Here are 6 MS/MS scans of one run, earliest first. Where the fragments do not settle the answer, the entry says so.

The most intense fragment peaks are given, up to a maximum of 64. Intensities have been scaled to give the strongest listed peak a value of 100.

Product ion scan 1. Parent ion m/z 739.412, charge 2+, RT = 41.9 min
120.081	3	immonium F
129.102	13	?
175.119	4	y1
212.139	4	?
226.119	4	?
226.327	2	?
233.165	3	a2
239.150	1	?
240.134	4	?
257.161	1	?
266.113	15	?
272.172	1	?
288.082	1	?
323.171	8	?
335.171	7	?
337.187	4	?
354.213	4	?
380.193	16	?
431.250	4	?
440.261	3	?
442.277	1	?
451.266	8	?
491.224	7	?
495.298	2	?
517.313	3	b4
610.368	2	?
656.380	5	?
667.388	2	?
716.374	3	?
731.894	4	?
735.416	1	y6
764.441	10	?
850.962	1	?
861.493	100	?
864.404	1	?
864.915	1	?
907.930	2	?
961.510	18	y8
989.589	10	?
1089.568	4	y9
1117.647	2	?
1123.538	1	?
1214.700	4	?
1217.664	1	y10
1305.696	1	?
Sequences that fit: {"FIKQPEYAVVQR": "90%"}
Intensity explained: 12%
Cleavages seen: 5 of 11
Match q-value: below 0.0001

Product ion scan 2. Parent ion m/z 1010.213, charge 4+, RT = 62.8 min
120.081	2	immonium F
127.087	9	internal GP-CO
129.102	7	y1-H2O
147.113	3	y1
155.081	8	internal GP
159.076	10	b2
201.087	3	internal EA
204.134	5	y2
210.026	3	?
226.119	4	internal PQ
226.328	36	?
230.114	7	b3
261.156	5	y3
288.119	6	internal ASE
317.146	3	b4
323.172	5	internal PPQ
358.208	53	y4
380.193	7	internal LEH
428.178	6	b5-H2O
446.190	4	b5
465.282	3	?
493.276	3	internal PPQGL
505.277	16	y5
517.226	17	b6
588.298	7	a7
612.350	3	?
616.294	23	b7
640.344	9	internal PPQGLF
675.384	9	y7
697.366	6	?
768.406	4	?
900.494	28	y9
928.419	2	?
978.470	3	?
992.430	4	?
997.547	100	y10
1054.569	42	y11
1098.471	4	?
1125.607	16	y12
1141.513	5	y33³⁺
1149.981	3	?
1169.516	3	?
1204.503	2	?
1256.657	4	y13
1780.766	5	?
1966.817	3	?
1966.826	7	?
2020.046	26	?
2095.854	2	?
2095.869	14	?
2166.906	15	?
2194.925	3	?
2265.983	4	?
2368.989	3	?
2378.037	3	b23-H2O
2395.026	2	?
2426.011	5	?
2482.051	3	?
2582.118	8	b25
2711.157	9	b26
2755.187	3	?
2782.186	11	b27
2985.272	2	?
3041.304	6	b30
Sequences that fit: {"TGASEAVPSEGKGELEHSQQEEDGEEAMAGPPQGLFPGGK": "90%"}
Intensity explained: 73%
Cleavages seen: 19 of 39
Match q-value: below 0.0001
Protein: Chromogranin-A (Chga, P10354)

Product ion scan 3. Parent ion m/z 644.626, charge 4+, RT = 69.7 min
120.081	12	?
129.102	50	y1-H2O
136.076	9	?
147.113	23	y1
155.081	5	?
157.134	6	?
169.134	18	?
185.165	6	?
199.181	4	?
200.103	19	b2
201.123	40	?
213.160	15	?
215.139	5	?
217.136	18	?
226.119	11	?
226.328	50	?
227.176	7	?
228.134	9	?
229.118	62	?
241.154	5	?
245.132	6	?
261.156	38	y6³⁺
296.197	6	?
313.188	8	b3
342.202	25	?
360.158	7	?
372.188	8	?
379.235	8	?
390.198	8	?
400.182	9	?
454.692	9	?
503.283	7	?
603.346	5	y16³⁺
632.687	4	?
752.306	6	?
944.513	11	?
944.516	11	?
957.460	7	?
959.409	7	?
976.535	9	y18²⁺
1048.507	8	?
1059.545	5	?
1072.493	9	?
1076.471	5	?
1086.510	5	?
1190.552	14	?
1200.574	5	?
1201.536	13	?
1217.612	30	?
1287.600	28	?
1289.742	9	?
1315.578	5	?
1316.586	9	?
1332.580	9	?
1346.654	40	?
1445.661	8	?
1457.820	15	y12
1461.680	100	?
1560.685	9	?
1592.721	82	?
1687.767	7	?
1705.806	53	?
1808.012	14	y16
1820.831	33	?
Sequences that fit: {"AQLLVVGSPGPVPHLELSDRHLLK": "90%"}
Intensity explained: 17%
Cleavages seen: 7 of 23
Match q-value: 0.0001
Further peaks fit a co-eluting peptide: LDLMDEGTDARDVLENK (3+, m/z 645.31): b2 229.118, b3 342.202, y3 390.198, y4 503.283, y8 944.516, y9 1059.545, y11 1217.612, b12 1332.580, y12 1346.654, y13 1461.680, y14 1592.721, y15 1705.806, y16 1820.831

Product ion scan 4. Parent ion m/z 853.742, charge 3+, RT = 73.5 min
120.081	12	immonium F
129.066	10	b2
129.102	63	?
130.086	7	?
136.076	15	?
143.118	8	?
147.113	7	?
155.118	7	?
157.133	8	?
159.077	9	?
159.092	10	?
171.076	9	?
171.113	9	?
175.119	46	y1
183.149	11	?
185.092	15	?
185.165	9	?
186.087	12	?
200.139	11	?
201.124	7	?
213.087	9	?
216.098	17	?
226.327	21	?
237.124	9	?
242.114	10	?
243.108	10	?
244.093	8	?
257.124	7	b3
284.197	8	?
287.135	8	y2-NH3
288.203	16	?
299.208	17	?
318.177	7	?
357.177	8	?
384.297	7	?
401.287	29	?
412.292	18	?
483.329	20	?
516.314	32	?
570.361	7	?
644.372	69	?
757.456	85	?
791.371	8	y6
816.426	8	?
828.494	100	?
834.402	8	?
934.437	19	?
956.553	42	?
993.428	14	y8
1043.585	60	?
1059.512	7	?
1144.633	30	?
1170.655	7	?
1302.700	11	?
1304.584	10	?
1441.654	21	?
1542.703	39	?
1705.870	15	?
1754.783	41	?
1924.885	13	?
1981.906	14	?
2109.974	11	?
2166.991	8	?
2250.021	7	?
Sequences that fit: {"GAQATPIQHSFLTDVSDVQEMER": "60%"}
Further peaks fit a co-eluting peptide: KAVLASMDNENMHTPDIGGQGTTSQAIQDIIR (4+, m/z 853.67): b2 200.139, y2 288.203, b3 299.208, y3 401.287, b4 412.292, b5 483.329, y4 516.314, b6 570.361, y5 644.372, y6 757.456, b8 816.426, y7 828.494, y8 956.553, y9 1043.585, b10 1059.512, y10 1144.633, y12 1302.700, b13 1441.654, b14 1542.703, b16 1754.783, b18 1924.885, b19 1981.906, b20 2109.974, b21 2166.991

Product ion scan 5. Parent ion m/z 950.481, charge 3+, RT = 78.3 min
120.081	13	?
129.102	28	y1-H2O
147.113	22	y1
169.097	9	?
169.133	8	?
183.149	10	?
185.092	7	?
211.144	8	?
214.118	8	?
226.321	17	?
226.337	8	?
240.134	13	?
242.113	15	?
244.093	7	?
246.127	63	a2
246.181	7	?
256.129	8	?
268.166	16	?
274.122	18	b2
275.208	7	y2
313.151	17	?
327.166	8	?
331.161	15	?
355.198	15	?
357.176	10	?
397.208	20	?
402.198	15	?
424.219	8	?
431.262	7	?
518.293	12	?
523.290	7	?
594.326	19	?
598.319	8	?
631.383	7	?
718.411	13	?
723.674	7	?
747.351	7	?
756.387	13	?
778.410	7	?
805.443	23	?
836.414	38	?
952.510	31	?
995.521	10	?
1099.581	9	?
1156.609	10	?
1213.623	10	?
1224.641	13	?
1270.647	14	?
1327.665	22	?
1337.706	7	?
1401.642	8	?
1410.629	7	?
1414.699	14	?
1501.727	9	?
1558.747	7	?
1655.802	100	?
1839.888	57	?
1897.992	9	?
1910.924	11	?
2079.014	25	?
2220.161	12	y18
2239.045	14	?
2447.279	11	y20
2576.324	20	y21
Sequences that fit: {"C[+57.0215]IENLDELQSLRELDLYDNQIKK": "60%"}

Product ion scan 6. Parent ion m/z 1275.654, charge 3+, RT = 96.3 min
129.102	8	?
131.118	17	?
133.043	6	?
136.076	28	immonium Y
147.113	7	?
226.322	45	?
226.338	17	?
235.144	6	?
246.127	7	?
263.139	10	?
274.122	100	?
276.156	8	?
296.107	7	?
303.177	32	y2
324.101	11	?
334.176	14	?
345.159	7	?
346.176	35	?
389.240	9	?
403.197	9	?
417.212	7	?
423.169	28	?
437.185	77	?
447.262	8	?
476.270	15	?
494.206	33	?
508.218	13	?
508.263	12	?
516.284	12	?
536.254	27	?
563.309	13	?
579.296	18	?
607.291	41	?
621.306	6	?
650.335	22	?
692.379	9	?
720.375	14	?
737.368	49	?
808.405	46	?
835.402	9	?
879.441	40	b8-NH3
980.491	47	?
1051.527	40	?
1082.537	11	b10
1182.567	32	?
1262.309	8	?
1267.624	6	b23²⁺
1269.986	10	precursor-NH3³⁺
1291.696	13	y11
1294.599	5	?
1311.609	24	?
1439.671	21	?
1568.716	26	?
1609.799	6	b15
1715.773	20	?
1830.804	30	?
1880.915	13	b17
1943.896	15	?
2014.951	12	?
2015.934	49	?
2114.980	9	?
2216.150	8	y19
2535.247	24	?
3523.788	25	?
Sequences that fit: {"YAHLSARPADEIAVDRDVPWGVDSLITLAFQDQR": "60%"}
Further peaks fit a co-eluting peptide: LC[+57.0215]YVALDFEQEMATAASSSSLEK (2+, m/z 1275.59): y1 147.113, b2 274.122, y2 276.156, y3 389.240, b3 437.185, y4 476.270, b4 536.254, b5 607.291, y6 650.335, b6 720.375, y7 737.368, y8 808.405, b7 835.402, y10 980.491, y11 1051.527, y12 1182.567, y13 1311.609, y14 1439.671, y15 1568.716, y16 1715.773, y17 1830.804, y18 1943.896

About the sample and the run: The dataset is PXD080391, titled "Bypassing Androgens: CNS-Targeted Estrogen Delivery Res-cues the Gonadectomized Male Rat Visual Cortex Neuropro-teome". This one is from Rattus norvegicus. Sample details: strain: Brown Norway; material: visual cortex; treatment: orchiectomy. Digestion of the proteins employed trypsin. For these measurements the instrument was Orbitrap Exploris 480.